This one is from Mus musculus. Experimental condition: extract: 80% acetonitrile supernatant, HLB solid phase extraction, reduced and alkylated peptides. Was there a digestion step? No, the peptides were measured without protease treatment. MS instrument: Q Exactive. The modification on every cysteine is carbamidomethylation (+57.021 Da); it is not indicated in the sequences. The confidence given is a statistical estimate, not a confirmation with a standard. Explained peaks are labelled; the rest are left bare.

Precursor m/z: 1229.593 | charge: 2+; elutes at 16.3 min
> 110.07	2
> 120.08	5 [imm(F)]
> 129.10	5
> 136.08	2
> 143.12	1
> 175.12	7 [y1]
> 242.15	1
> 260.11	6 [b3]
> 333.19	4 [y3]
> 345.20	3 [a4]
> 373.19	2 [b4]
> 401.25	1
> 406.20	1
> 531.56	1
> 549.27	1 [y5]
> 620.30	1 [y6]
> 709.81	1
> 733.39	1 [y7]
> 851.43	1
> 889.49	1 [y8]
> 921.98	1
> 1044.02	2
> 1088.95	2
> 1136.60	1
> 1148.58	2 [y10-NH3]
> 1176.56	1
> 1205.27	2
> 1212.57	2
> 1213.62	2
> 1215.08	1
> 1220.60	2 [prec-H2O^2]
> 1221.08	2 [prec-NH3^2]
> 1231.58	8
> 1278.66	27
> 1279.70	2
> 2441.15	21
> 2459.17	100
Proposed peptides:
  AMGIMNSFVNDIFERIASEASR (prob. 0.90)
Modified residues: none; Molecular formula: C105H168N30O34S2; Explained intensity: 16%; Bond coverage: 8 of 21; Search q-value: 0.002; Precursor neutral mass: 2457.171 Da; Residues the ladder does not order: A1-G3, M5-E14, S18-E19, A20-S21